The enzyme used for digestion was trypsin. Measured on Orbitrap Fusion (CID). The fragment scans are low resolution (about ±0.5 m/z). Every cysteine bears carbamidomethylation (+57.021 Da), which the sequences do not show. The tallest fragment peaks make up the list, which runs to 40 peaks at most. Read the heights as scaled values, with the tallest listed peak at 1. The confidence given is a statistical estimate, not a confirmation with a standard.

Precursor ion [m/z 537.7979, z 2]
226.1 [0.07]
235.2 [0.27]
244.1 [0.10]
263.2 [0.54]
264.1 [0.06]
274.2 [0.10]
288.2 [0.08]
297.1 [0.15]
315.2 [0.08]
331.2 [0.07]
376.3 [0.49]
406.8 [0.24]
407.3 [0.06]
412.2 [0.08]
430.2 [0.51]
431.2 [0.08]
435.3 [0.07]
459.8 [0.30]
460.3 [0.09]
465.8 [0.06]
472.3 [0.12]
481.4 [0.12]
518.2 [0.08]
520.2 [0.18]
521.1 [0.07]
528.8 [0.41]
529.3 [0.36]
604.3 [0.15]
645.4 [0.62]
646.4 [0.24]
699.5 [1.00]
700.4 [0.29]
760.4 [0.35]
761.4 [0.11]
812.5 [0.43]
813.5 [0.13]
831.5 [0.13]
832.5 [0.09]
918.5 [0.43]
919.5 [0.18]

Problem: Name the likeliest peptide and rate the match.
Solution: GVSADPIFLR (0.99)

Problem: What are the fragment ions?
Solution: y2 288.2, y3 435.3, y5 645.4, y6 760.4, y7 831.5, y8 918.5, y8 2+ 459.8, b3 244.1, b4 315.2, b5 430.2, y7-H2O 2+ 407.3, b3-H2O 226.1, b4-H2O 297.1, b5-H2O 412.2, p-H2O 2+ 528.8, b5 13C 431.2, y5 13C 646.4, y6 13C 761.4, y8 13C 919.5

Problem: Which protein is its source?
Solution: Dynamin GTPase (AB1Y20_020098, A0AB34JTP5), residues 274 to 283.